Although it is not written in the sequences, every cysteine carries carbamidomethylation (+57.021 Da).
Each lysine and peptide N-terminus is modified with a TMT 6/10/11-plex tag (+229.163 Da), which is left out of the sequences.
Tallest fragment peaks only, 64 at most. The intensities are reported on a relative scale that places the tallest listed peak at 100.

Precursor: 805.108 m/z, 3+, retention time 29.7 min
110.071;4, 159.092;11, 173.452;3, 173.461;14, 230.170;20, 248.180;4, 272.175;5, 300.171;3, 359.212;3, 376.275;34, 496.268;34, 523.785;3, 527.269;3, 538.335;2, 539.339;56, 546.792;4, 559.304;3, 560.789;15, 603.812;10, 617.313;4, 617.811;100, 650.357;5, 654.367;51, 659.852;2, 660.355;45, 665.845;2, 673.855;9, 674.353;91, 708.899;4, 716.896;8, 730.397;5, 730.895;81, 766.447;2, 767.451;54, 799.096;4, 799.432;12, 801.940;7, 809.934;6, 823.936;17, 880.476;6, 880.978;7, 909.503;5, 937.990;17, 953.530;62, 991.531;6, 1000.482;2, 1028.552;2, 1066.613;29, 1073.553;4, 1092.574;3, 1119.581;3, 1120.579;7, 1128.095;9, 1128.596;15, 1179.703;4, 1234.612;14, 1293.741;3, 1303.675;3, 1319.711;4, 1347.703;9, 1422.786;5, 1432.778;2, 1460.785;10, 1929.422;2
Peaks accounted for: 376.275 (y1 +K) | 539.339 (y2 +Y) | 654.367 (y3 +D) | 767.451 (y4 +L) | 953.530 (y5 +W) | 1066.613 (y6 +L) | 1179.703 (y7 +I) | 1293.741 (y8 +N) | 1422.786 (y9 +E) | 359.212 (b1 +E) | 991.531 (b4 +KCD) | 496.268 (b4^2+) | 1120.579 (b5 +E) | 560.789 (b5^2+) | 1234.612 (b6 +N) | 617.811 (b6^2+) | 1347.703 (b7 +I) | 674.353 (b7^2+) | 1460.785 (b8 +L) | 730.895 (b8^2+) | 823.936 (b9^2+ +W) | 880.476 (b10^2+ +L) | 937.990 (b11^2+ +D) | 665.845 (b7-17^2+) | 1092.574 (a5) | 1319.711 (a7) | 1432.778 (a8) | 799.096 (p-18^3+) | 799.432 (p-17^3+) | 272.175 (internal LW-28) | 300.171 (internal LW) | 159.092 (Imm-W) | 230.170 (intact tag) | 880.978 (b10^2+ M+1)
Match: EKCDENILWLDYK
Confidence: high
Molecular formula: C101[13C]12H176N21[15N]3O31S
Calculated mass: 2412.2968 Da
Protein's organism: Homo sapiens
Observed mass: 2412.302 Da

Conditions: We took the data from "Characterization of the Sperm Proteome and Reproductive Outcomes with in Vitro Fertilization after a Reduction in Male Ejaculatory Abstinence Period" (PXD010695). Organism of origin: Homo sapiens. The sample: material: sperm from semen; clinical group: normal. Enzyme: trypsin. How were the spectra acquired? On Orbitrap Fusion, using HCD.